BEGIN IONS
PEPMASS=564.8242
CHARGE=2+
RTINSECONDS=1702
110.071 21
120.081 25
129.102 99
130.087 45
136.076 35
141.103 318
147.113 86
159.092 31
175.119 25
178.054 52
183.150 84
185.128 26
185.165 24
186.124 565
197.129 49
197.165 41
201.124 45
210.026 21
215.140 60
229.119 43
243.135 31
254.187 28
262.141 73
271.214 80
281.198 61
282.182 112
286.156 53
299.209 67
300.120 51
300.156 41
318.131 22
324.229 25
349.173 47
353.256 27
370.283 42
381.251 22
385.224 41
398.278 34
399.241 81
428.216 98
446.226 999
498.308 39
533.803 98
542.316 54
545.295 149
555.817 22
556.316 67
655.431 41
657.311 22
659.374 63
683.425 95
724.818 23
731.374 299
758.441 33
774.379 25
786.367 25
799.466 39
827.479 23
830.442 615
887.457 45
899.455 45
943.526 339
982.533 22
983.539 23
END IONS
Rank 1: [Carbamidomethyl]-KLVWVPSDK
Reliability: 0.65
Alternatives: K[Carbamidomethyl]LVWVPSDK 0.25
Positional isomers that this scan does not fully resolve.
From protein: Myosin-9 (MYH9, P35579); Position in protein: 30-38; Measured neutral mass: 1127.634 Da
Peaks accounted for, taking the likeliest candidate: y1 = 147.113; y2 = 262.141; y3 = 349.173; y4 = 446.226; y5 = 545.295; y6 = 731.374; y7 = 830.442; y8 = 943.526; b1 = 186.124; b2 = 299.209; b3 = 398.278; b5 = 683.425; b8 = 982.533; y1-H2O = 129.102; y1-NH3 = 130.087; y4-H2O = 428.216; b2-H2O = 281.198; b2-NH3 = 282.182; b3-NH3 = 381.251; a2 = 271.214; a3 = 370.283; a5 = 655.431; prec-H2O++ = 555.817; prec-NH3++ = 556.316; internal VP = 197.129; internal VW = 286.156; internal PSD = 300.120; internal VWV = 385.224; internal LVW = 399.241; internal LVWV = 498.308; imm(W) = 159.092; b8 13C = 983.539

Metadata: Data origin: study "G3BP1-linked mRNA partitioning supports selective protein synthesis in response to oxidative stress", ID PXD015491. This one is from Homo sapiens. Experimental condition: strain: PC-3; material: cells; extract: streptavidin pull-down of APEX-biotinylated proteins; silac mix: light empty-vector APEX control and heavy APEX-G3BP1. Proteins were proteolysed with trypsin. Acquisition: HCD on Orbitrap Fusion Lumos.